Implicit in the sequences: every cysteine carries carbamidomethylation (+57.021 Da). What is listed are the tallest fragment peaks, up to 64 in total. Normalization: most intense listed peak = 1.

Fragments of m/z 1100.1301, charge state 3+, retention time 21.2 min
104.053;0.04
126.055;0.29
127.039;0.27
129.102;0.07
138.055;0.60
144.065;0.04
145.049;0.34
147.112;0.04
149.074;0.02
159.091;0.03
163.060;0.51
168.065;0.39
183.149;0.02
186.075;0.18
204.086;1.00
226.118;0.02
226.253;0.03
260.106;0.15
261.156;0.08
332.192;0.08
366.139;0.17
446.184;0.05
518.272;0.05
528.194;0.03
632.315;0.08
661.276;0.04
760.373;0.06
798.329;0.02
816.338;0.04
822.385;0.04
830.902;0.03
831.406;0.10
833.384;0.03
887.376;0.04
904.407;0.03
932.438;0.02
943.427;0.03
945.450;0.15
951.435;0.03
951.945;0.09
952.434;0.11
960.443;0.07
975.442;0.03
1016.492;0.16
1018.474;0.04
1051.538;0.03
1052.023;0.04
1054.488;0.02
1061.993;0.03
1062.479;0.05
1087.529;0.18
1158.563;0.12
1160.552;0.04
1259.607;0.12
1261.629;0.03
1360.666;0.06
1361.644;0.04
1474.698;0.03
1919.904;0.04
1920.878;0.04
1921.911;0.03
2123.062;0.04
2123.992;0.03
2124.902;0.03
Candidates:
* MQWN(+1378.48)TTAAANAQNWANK (very likely)
Mods: an N-glycan of composition HexNAc2Hex6 on N4
Formula: C134H208N28O66S
Calculated monoisotopic mass: 3297.3501 Da
Intensity explained: 66%
Bond coverage: 15 of 16
Order taken from the database: M1-Q2
Interpreted peaks: 147.112 y1 +K, 261.156 y2 +N, 332.192 y3 +A, 518.272 y4 +W, 632.315 y5 +N, 760.373 y6 +Q, 831.406 y7 +A, 945.450 y8 +N, 1016.492 y9 +A, 1087.529 y10 +A, 1158.563 y11 +A, 1259.607 y12 +T, 1360.666 y13 +T, 1474.698 y14 +N, 830.902 y15++ +W, 260.106 b2 +MQ, 446.184 b3 +W, 661.276 b5 +NT, 904.407 b8 +TAA, 975.442 b9 +A, 129.102 y1-H2O, 822.385 y15-NH3++, 816.338 b7-NH3, 887.376 b8-NH3, 138.055 HexNAc fragment oxonium, 144.065 HexNAc fragment oxonium, 168.065 HexNAc-2H2O oxonium, 186.075 HexNAc-H2O oxonium, 204.086 HexNAc oxonium, 366.139 HexHexNAc oxonium, 528.194 Hex2HexNAc oxonium, 960.443 Y0++, 1061.993 Y1++, 1919.904 Y0, 104.053 immonium M, 159.091 immonium W

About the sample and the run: The proteins underwent trypsin digestion. Acquisition was done on Orbitrap Exploris 480.